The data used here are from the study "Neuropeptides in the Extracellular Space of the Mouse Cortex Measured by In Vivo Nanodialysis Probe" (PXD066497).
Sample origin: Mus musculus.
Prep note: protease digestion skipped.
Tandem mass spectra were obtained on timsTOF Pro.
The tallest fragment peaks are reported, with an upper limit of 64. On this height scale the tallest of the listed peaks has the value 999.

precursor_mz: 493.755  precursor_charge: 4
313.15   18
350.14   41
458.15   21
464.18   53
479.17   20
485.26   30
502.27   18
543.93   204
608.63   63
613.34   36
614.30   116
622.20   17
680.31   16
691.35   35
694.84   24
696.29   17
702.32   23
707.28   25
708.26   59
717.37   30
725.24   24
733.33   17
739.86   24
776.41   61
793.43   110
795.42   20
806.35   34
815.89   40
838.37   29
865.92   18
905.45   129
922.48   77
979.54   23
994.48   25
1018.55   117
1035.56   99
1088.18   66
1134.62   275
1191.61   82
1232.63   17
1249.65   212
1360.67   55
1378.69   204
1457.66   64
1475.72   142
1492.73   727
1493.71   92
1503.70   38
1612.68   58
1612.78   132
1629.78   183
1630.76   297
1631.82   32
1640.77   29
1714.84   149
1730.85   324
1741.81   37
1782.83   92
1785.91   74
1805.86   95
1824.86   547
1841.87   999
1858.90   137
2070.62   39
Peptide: IQTHNEDVLEYKRRNG
Estimated confidence: confident
Modified residues: none; Chemical formula: C83H134N28O28; Calculated mass: 1970.9922 Da; Share of listed intensity explained: 63%; Bond coverage: 11 of 15; Source protein: NADH dehydrogenase [ubiquinone] 1 subunit C1, mitochondrial (Ndufc1, Q9CQY9); Position in protein: 59-74; Species: Mus musculus
Annotated peaks: y4-NH3 at 485.26 | y4 at 502.27 | y13(3+) at 543.93 | y5-NH3 at 613.34 | y6-NH3 at 776.41 | y6 at 793.43 | b7 at 838.37 | y14(2+) at 865.92 | y7-NH3 at 905.45 | y7 at 922.48 | y8-NH3 at 1018.55 | y8 at 1035.56 | y9 at 1134.62 | y10-NH3 at 1232.63 | y10 at 1249.65 | y11-H2O at 1360.67 | y11 at 1378.69 | y12-NH3 at 1475.72 | y12 at 1492.73 | y13-NH3 at 1612.78 | y13 at 1629.78 | y14 at 1730.85 | y15-NH3 at 1841.87 | y15 at 1858.90